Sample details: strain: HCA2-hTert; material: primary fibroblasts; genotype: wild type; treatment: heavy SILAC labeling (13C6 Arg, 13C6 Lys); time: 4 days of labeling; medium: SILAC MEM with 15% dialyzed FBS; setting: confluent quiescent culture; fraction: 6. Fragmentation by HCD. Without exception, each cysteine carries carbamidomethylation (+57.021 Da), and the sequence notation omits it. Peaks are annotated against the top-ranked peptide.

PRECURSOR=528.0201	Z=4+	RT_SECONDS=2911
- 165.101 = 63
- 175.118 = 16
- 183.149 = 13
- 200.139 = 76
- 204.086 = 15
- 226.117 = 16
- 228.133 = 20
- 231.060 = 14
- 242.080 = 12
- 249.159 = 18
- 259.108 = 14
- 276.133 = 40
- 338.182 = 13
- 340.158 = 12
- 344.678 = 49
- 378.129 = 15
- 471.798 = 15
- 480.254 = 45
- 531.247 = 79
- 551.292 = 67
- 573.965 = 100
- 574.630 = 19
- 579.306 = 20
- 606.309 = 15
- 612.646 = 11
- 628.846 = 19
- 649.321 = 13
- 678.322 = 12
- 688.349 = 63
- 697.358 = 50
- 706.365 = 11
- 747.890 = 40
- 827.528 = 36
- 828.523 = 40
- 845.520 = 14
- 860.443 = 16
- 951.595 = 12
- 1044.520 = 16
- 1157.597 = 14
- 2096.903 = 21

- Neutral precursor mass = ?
  It is 2108.051 Da, since (m/z − 1.00728) × 4 gives that value.

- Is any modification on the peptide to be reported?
  No modifications to list.

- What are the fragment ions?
  y1 +R 175.118; y2 +Y 338.182; y4 +AA 480.254; y5 +A 551.292; y6 +H 688.349; y6^2 344.678; y9 +ENL 1044.520; y10 +I 1157.597; y10^2 579.306; y11^2 +V 628.846; y12^2 +H 697.358; y13^2 +T 747.890; y15^2 +PQ 860.443; y15^3 573.965; b2 +FQ 276.133; b2-17 259.108; internal NL-28 200.139; internal PQ 226.117; internal NL 228.133; internal QNP 340.158

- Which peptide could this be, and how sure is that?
  FQNPQTHVIENLHAAAYR
Match probability: 99%
Also possible: none close

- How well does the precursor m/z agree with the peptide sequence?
  The theoretical m/z is 528.0211, which gives an error of -1.8 ppm.

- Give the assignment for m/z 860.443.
  The peak at m/z 860.443 belongs to y15^2, i.e. the last 15 residues (PQTHVIENLHAAAYR), charge 2+.

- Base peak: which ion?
  The peak at m/z 573.965 belongs to y15^3, i.e. the last 15 residues (PQTHVIENLHAAAYR), charge 3+.